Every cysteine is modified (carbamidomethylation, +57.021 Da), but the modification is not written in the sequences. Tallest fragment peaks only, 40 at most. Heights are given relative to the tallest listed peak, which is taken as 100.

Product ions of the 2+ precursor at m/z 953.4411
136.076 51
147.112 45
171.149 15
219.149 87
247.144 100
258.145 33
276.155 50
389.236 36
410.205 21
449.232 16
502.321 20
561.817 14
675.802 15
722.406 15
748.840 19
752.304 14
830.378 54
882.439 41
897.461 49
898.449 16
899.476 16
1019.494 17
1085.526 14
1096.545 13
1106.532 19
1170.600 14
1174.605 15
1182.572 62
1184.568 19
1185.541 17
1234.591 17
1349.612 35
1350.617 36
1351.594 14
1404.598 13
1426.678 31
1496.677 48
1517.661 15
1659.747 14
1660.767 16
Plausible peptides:
  FVYFDQSHCGYLLEK (confident)
Modified residues: only the fixed ones; Monoisotopic mass: 1904.8767 Da; Bonds covered: 12 of 14; Taxon: Homo sapiens; Neutral mass: 1904.868 Da
Assignments:
136.076,imm Y
147.112,y1
219.149,a2
247.144,b2
258.145,y2-H2O
276.155,y2
389.236,y3
410.205,b3
502.321,y4
722.406,y6
748.840,y12^2
830.378,y13^2
882.439,y7
1019.494,y8
1106.532,y9
1234.591,y10
1349.612,y11
1350.617,y11 iso1
1496.677,y12
1517.661,b12
1659.747,y13

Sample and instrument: In terms of species, the sample is from Homo sapiens. The sample: strain: K562; treatment: none (nuclear proteome); extract: nuclear extract, FASP digest; method: label-free, SAX fractionation; fraction: SAX pH 5. Ions fragmented via HCD.